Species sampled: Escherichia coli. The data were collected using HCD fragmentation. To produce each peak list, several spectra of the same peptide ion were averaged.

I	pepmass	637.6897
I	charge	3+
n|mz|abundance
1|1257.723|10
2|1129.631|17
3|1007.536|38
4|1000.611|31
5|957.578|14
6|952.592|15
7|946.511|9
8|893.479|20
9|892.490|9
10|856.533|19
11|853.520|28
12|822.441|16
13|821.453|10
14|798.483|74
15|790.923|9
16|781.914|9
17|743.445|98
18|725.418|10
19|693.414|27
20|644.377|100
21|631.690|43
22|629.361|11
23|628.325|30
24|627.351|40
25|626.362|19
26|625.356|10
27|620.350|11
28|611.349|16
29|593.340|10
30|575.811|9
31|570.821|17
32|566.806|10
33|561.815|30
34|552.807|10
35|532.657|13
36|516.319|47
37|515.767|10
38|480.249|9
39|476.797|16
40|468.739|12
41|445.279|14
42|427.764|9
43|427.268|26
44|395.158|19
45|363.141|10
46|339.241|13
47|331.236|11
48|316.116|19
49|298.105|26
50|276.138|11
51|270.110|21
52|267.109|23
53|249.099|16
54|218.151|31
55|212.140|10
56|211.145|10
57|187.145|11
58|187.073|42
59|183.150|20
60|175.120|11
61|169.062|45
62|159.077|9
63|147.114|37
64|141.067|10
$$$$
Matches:
1) EGEPLKKGDTLVQANLAK (prob. 99%)
Formula: C83H143N23O28 | Monoisotopic mass: 1910.0473 Da | Explained intensity: 64% | Bonds covered: 14 of 17 | Protein: Glutathione hydrolase proenzyme (ggt, P18956) | Residues: 212-229 | Residues whose order the peaks leave open: E1-G2, P4-L5, G8-D9
Matched peaks: 644.377 y6, 743.445 y7, 798.483 y15^2+, 516.319 y5, 169.062 b2-H2O, 631.690 precursor-H2O^3+, 187.073 b2, 627.351 y6-NH3, 147.114 y1, 218.151 y2, 693.414 y13^2+, 298.105 b3-H2O, 427.268 y4-H2O, 183.150 int. PL-CO, 316.116 b3, 395.158 b4-H2O, 856.533 y8, 1129.631 y11, 822.441 b8-NH3, 445.279 y4, 957.578 y9, 532.657 y15^3+, 339.241 int. PLK, 629.361 y12^2+, 331.236 y3, 1257.723 y12, 211.145 int. PL, 821.453 b8-H2O, 159.077 a2, 781.914 b15-H2O^2+, 575.811 b11-H2O^2+, 790.923 b15^2+